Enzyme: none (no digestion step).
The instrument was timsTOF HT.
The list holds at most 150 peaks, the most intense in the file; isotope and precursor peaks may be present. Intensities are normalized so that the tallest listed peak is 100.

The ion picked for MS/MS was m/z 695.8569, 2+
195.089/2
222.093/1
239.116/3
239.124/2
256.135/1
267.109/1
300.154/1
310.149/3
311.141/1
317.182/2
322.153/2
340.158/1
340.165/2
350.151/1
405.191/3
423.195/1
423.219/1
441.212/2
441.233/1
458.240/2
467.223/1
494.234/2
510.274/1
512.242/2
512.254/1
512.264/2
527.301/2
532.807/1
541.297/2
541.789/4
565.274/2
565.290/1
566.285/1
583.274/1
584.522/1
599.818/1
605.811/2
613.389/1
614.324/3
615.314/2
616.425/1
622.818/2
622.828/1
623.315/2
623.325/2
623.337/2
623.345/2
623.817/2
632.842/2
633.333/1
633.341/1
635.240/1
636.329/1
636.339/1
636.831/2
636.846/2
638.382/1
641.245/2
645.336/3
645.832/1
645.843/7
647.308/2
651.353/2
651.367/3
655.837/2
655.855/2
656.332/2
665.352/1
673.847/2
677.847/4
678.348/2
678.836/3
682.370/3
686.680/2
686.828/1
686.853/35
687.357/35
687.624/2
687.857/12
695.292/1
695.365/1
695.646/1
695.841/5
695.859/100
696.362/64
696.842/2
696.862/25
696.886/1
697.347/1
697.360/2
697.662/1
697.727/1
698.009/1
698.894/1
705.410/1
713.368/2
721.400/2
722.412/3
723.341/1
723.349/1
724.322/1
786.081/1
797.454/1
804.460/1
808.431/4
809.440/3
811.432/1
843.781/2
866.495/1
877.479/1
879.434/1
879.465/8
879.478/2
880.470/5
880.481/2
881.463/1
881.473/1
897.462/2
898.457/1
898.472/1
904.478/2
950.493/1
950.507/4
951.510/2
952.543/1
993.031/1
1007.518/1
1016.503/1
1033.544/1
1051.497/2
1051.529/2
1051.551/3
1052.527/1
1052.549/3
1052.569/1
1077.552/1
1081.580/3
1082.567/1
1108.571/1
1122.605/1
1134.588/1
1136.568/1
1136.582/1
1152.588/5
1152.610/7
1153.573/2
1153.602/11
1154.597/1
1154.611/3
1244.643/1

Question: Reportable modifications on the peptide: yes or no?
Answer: None to report.

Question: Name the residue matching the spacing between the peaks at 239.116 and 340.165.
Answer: The residue mass of threonine (T) is 101.048, which matches the gap of 101.049.

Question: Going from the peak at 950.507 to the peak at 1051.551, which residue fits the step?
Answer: The interval measures 101.044 and matches threonine (T), residue mass 101.048.

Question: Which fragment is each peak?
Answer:
423.219	y3 +LYQ
721.400	y6 +ARA
808.431	y7 +S
879.465	y8 +A
950.507	y9 +A
1051.551	y10 +T
1152.610	y11 +T
645.336	y12(2+) +H
239.116	b2 +TH
340.165	b3 +T
441.212	b4 +T
512.242	b5 +A
583.274	b6 +A
897.462	b9 +SAR
1081.580	b11 +AL
541.297	b11(2+)
1244.643	b12 +Y
622.818	b12(2+)
633.333	y5-NH3
1033.544	y10-H2O
1134.588	y11-H2O
636.329	y12-H2O(2+)
636.831	y12-NH3(2+)
322.153	b3-H2O
423.195	b4-H2O
494.234	b5-H2O
565.274	b6-H2O
723.341	b8-H2O
879.434	b9-H2O
950.493	b10-H2O
686.853	precursor-H2O(2+)
695.859	precursor(2+)
623.315	b12(2+) isotope
623.325	b12(2+) isotope
645.832	y12(2+) isotope
687.357	precursor-H2O(2+) isotope
687.857	precursor-H2O(2+) 2nd isotope
696.362	precursor(2+) isotope
696.862	precursor(2+) 2nd isotope
697.360	precursor(2+) 3rd isotope
809.440	y7 isotope
880.470	y8 isotope
881.473	y8 2nd isotope
898.457	b9 isotope
898.472	b9 isotope
951.510	y9 isotope
1052.549	y10 isotope

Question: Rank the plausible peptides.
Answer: THTTAASARALYQ [0.99]